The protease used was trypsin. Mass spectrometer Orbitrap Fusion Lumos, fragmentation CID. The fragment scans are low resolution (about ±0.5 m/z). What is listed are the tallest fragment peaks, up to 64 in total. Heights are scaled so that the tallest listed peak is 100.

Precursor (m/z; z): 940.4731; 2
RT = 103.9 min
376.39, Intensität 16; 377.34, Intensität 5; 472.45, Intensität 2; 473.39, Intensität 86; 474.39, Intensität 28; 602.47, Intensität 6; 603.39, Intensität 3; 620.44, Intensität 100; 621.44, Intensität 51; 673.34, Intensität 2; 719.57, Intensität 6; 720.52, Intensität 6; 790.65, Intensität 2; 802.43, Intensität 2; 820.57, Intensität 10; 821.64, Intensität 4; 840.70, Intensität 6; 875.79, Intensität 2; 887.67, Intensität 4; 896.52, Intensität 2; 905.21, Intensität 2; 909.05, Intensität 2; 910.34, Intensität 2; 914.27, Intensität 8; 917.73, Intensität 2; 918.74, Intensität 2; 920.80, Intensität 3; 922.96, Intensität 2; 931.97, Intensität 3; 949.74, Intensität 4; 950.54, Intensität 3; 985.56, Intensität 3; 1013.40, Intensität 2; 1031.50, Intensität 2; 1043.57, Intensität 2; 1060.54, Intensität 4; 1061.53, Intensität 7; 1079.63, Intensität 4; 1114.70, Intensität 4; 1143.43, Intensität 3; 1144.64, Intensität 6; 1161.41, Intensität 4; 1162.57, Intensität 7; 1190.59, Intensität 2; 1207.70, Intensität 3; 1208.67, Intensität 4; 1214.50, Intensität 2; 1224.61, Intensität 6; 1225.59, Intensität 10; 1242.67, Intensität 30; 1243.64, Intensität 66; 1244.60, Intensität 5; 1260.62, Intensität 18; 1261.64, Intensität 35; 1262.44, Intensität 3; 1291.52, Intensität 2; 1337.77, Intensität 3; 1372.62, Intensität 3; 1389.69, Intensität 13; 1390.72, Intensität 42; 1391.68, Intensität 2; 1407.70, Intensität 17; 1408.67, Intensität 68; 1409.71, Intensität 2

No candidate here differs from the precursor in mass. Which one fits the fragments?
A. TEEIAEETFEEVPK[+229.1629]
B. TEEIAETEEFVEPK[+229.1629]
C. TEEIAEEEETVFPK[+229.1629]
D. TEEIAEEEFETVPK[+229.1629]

Answer: C, TEEIAEEEETVFPK[+229.1629]. Count of matched b and y ions: 6 for A, 6 for B, 13 for C and 7 for D.

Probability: 99%
Matched peaks: y1 at 376.39, y1 13C at 377.34, y2 at 473.39, y2 13C at 474.39, y3-H2O at 602.47, y3 at 620.44, y3 13C at 621.44, b6 at 673.34, y4 at 719.57, b7 at 802.43, y5 at 820.57, y5 13C at 821.64, y6 at 949.74, b9 at 1060.54, b10 at 1161.41, y8-NH3 at 1190.59, y8 at 1207.70, b11-H2O at 1242.67, b11 at 1260.62, b12-H2O at 1389.69, y10-NH3 at 1390.72, y10-NH3 13C at 1391.68, b12 or y10 at 1407.70